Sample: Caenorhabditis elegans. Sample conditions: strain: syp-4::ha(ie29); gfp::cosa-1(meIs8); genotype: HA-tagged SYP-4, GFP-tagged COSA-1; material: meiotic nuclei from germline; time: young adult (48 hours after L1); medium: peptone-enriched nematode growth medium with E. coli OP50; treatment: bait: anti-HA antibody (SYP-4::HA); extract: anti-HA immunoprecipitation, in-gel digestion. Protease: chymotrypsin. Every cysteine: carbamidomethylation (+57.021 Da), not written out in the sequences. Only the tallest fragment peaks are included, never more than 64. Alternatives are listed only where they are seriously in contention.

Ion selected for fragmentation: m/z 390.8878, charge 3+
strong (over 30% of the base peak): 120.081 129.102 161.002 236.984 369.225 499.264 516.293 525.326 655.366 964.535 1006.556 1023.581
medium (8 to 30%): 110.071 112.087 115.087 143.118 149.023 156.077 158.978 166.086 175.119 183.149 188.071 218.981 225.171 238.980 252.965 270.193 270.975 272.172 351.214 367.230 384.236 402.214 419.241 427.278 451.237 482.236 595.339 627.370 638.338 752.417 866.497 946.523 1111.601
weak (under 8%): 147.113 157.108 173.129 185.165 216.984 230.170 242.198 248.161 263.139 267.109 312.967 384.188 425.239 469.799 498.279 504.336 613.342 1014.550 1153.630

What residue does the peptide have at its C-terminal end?
Phenylalanine, written F.

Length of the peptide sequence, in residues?
9 residues long.

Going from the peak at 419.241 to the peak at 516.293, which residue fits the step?
The distance between the peaks is 97.052, which fits the residue mass of proline (P), 97.053.

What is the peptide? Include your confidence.
1. RINDRPPRF | very strong, 99%

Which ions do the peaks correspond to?
112.09 immonium R-NH3, 120.08 immonium F, 166.09 y1+, 242.20 a2+, 270.19 b2+, 351.21 RPP internal, 384.24 b3+, 402.21 y3-NH3+, 419.24 y3+, 425.24 b7++, 451.24 y7++, 482.24 b4-NH3+, 498.28 y4-H2O+, 499.26 b4+, 516.29 y4+, 627.37 a5+, 638.34 b5-NH3+, 655.37 b5+, 752.42 b6+, 1014.55 y8+

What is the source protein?
tRNA-dihydrouridine(47) synthase [NAD(P)(+)] (CELE_Y37E11B.5, Q9TYN2), residues 502 to 510.